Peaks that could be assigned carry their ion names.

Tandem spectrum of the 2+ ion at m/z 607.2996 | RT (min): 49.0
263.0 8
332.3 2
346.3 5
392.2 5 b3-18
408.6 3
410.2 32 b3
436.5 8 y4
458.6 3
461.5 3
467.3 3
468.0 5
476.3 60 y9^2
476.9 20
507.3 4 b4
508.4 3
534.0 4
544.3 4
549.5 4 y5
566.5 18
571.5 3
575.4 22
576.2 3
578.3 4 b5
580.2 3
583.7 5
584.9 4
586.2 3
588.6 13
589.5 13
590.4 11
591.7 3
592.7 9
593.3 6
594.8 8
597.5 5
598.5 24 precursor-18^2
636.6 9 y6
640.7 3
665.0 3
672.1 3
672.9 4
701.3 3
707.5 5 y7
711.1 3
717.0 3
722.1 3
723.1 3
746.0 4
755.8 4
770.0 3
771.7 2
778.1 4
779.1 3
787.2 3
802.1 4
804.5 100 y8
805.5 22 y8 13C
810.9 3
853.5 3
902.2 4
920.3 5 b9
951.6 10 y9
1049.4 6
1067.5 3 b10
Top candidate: FDM[Oxidation]PASIAAFK [confident]
Modifications: oxidation on M3
Formula: C56H84N12O16S
Mass error: -0.2 ppm
Matched intensity: 53%
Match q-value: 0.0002
Order taken from the database: F1-D2

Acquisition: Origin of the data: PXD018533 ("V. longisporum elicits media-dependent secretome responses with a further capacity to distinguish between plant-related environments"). Sampled organism(s): Verticillium longisporum. Experimental condition: strain: Vl43; material: culture supernatant (exoproteome); medium: simulated xylem medium; time: 4 days in test medium after 4 days pre-culture. Cleaved with trypsin. MS instrument: LTQ Orbitrap Velos | fragmentation: CID. Fragment m/z values are accurate only to about 0.5.